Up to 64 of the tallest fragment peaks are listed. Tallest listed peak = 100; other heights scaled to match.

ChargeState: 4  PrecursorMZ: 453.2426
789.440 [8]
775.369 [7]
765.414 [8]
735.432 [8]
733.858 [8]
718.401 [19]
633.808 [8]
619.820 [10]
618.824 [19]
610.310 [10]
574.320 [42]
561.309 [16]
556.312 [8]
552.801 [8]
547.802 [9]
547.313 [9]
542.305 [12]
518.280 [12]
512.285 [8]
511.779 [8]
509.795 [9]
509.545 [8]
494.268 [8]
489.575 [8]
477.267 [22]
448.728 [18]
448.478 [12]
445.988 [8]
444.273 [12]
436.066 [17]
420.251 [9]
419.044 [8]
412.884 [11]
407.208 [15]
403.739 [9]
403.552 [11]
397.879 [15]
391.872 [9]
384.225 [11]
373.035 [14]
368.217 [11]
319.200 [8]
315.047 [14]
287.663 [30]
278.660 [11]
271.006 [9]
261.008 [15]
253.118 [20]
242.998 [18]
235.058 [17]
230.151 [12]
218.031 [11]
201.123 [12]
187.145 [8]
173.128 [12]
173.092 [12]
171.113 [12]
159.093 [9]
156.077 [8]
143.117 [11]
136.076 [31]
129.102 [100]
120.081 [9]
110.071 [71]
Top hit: KELWAHKEVDPGTKTA 99%
Formula: C81H128N22O25
Monoisotopic mass: 1808.9421 Da
Backbone bonds with an ion: 8 of 15
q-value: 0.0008
Protein's organism: Homo sapiens
Observed mass: 1808.941 Da
Peaks accounted for:
789.440 [8] <none>
775.369 [7] <none>
765.414 [8] <b_6>
735.432 [8] <none>
733.858 [8] <none>
718.401 [19] <none>
633.808 [8] <none>
619.820 [10] <none>
618.824 [19] <b_10 2+>
610.310 [10] <b_10-NH3 2+>
574.320 [42] <y_6>
561.309 [16] <b_9 2+>
556.312 [8] <y_6-H2O>
552.801 [8] <b_9-NH3 2+>
547.802 [9] <none>
547.313 [9] <none>
542.305 [12] <none>
518.280 [12] <y_14 3+>
512.285 [8] <b_8 2+ isotope>
511.779 [8] <b_8 2+>
509.795 [9] <none>
509.545 [8] <none>
494.268 [8] <none>
489.575 [8] <none>
477.267 [22] <y_5>
448.728 [18] <none>
448.478 [12] <none>
445.988 [8] <none>
444.273 [12] <none>
436.066 [17] <none>
420.251 [9] <y_4>
419.044 [8] <none>
412.884 [11] <b_10 3+>
407.208 [15] <none>
403.739 [9] <none>
403.552 [11] <none>
397.879 [15] <none>
391.872 [9] <none>
384.225 [11] <int PGTK>
373.035 [14] <none>
368.217 [11] <none>
319.200 [8] <y_3>
315.047 [14] <none>
287.663 [30] <y_6 2+>
278.660 [11] <y_6-H2O 2+>
271.006 [9] <none>
261.008 [15] <none>
253.118 [20] <none>
242.998 [18] <none>
235.058 [17] <none>
230.151 [12] <a_2>
218.031 [11] <none>
201.123 [12] <none>
187.145 [8] <none>
173.128 [12] <none>
173.092 [12] <y_2-H2O>
171.113 [12] <none>
159.093 [9] <immonium W>
156.077 [8] <none>
143.117 [11] <none>
136.076 [31] <none>
129.102 [100] <none>
120.081 [9] <none>
110.071 [71] <immonium H>

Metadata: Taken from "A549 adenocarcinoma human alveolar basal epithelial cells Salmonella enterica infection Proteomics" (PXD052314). The study's record names Escherichia coli and Homo sapiens. Conditions of this sample: strain: A549; material: cells. Digestion: none; peptides measured without protease treatment. Spectra were recorded on Orbitrap Exploris 480 using HCD fragmentation.